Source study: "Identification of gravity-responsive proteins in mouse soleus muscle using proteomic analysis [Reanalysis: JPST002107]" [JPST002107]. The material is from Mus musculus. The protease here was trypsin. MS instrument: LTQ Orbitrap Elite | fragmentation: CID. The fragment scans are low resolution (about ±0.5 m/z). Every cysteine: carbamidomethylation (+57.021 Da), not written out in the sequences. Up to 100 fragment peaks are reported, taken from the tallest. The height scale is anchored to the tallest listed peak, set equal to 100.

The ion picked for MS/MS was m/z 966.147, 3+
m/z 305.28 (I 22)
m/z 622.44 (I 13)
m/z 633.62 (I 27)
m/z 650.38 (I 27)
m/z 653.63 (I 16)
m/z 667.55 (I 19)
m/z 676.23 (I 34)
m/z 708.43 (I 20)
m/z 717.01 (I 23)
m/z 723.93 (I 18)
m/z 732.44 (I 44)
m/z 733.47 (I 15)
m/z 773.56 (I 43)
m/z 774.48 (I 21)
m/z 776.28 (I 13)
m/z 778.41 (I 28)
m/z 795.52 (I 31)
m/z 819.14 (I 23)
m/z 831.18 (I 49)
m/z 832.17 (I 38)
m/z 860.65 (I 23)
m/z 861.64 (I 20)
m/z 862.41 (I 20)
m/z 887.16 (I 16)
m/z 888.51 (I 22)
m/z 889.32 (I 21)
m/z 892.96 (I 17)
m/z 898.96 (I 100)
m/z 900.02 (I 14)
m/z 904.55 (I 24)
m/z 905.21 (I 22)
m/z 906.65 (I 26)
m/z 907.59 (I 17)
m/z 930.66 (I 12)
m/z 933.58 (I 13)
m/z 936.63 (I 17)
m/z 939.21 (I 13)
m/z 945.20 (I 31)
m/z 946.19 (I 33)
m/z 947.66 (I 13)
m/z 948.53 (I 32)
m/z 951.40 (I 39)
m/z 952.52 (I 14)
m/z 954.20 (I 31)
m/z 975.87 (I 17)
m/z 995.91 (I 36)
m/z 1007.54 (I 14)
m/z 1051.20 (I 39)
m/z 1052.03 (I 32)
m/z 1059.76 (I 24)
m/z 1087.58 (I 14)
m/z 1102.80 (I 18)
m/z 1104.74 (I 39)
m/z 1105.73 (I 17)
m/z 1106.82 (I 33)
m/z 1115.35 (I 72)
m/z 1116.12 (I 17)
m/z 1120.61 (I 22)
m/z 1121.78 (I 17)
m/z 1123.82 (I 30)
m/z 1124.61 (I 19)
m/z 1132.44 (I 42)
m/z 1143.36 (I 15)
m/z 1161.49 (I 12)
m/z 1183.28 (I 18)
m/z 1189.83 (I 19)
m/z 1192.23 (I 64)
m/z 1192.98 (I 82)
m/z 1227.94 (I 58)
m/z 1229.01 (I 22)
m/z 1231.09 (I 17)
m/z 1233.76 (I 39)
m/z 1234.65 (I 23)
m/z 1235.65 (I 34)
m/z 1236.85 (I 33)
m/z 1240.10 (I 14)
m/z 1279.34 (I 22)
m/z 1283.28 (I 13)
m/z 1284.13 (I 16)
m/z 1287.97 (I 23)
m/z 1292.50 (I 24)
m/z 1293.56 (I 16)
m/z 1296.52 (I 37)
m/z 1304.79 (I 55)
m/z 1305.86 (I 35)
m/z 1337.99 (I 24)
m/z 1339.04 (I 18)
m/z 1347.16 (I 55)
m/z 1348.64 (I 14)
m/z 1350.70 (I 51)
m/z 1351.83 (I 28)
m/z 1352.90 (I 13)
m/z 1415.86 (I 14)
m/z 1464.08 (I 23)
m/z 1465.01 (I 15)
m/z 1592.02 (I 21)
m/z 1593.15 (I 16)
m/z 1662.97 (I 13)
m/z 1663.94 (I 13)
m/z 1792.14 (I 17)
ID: unassigned
Measured neutral mass: 2895.419 Da